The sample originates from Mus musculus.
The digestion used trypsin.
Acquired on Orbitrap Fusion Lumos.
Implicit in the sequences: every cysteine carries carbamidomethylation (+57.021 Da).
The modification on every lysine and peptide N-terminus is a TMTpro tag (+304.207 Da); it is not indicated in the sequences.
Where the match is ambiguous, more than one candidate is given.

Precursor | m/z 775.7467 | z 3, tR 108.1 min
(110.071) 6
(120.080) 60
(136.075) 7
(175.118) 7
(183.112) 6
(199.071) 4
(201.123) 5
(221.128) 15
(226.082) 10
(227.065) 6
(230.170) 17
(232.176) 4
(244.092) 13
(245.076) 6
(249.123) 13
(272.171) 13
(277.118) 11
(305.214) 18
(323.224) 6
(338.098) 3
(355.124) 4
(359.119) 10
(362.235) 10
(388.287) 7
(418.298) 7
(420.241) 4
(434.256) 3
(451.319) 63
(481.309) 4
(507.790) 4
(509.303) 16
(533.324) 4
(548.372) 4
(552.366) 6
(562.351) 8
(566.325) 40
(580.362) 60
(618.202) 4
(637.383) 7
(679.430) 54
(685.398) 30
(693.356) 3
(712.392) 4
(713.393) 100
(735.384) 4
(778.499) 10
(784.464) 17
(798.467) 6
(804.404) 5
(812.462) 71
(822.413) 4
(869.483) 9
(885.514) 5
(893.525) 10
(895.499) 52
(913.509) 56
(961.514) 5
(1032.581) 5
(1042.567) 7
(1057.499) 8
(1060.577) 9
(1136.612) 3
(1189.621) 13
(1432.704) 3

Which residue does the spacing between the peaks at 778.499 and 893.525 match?
With a residue mass of 115.027, aspartate (D) matches the gap of 115.026.

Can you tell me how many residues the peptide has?
Peptide length = 15 residues.

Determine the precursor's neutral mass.
It is 2324.218 Da, since (m/z − 1.00728) × 3 gives that value.

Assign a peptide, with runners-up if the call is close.
GFGFVTFENEDVVEK (prob. 99%)

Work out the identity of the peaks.
120.08 = imm. F, 183.11 = VT-H2O internal, 201.12 = VT internal, 221.13 = TF-CO internal, 226.08 = EN-H2O internal, 227.07 = ED-H2O internal, 244.09 = EN internal, 245.08 = ED internal, 249.12 = TF internal, 277.12 = FE internal, 305.21 = cleaved tag, 359.12 = NED internal, 362.24 = b(1), 451.32 = y(1), 481.31 = a(2), 509.30 = b(2), 562.35 = y(2)-H2O, 566.33 = b(3), 580.36 = y(2), 679.43 = y(3), 685.40 = a(4), 713.39 = b(4), 778.50 = y(4), 784.46 = a(5), 812.46 = b(5), 885.51 = a(6), 893.53 = y(5), 895.50 = b(6)-H2O, 913.51 = b(6), 1032.58 = a(7), 1042.57 = b(7)-H2O, 1060.58 = b(7), 1136.61 = y(7), 1189.62 = b(8), 1432.70 = b(10)

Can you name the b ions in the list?
b1, b2, b3, b4, b5, b6, b7, b8 and b10.